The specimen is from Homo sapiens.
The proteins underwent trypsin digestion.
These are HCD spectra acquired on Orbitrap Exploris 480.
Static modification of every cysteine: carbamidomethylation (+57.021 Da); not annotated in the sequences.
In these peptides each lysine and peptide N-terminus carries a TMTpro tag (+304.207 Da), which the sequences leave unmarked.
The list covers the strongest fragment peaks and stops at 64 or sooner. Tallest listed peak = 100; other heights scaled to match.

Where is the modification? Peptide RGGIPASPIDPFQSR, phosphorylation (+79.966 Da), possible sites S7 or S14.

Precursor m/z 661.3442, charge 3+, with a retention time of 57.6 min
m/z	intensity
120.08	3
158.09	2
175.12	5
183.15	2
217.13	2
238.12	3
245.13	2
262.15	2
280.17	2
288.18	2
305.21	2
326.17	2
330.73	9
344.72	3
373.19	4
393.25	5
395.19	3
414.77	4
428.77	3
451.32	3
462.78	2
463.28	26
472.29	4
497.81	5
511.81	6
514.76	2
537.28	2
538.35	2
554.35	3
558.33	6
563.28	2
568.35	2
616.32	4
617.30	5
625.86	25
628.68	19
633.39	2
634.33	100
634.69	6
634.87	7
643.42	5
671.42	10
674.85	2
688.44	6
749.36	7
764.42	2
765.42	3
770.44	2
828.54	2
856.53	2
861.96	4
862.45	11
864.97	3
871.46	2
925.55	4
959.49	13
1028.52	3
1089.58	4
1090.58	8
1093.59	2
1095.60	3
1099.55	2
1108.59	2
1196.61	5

y5 at 634.33, y6 at 749.36 and y8 at 959.49 can be explained by S7 but not by S14. RGGIPAS(ph)PIDPFQSR, with S7 as the site.

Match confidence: 99%
Interpreted peaks:
Imm-F 120.08
y1-NH3 158.09
y1 175.12
y2-NH3 245.13
y2 262.15
b3 2+ 288.18
whole tag 305.21
internal PID 326.17
b4 2+ 344.72
y3-NH3 373.19
b5 2+ 393.25
b6 2+ 428.77
b7-H3PO4 2+ 463.28
b8-H3PO4 2+ 511.81
y9-H3PO4 2+ 514.76
y4 537.28
b3-NH3 558.33
b9-H3PO4 2+ 568.35
y5-H2O 616.32
y5-NH3 617.30
b10-H3PO4 2+ 625.86
p-H3PO4 3+ 628.68
y5 634.33
b4-NH3 671.42
b10 2+ 674.85
b4 688.44
y6 749.36
a6 828.54
b6 856.53
b7-H3PO4 925.55
y8 959.49
y9-H3PO4 1028.52
y10-H3PO4 1099.55
y11-H3PO4 1196.61